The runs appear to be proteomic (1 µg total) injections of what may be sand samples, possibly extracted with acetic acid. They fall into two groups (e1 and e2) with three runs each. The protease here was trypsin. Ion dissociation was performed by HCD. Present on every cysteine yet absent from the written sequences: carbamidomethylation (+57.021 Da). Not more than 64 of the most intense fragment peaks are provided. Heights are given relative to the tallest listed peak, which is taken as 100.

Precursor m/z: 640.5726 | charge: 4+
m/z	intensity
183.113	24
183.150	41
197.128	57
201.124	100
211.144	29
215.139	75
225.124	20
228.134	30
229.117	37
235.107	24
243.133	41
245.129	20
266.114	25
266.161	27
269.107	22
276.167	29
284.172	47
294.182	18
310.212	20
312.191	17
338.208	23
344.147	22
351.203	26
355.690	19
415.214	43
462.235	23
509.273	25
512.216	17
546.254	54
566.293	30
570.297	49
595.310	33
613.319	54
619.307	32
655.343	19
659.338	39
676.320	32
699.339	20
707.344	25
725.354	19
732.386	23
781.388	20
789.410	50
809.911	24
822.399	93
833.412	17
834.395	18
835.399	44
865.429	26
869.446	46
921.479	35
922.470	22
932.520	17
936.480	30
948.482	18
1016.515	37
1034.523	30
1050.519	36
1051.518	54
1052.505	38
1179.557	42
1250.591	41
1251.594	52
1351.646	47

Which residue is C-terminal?
K, lysine.

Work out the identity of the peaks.
284.172 -> y2 +HK, 415.214 -> y3 +M, 546.254 -> y4 +M, 659.338 -> y5 +L, 822.399 -> y6 +Y, 921.479 -> y7 +V, 1050.519 -> y8 +E, 1179.557 -> y9 +E, 1250.591 -> y10 +A, 1351.646 -> y11 +T, 676.320 -> y11++, 781.388 -> y13++ +PL, 809.911 -> y14++ +G, 243.133 -> b2 +EL, 655.343 -> b6, 266.161 -> y2-H2O, 865.429 -> y15-NH3++, 225.124 -> b2-H2O, 338.208 -> b3-H2O, 509.273 -> b5-H2O, 725.354 -> b7-NH3, 215.139 -> a2, 294.182 -> int(PLT-H2O), 312.191 -> int(PLT), 1251.594 -> y10 isotope

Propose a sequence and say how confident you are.
#1 ELLNGQSAQGPLTAEEVYLMMHK 99%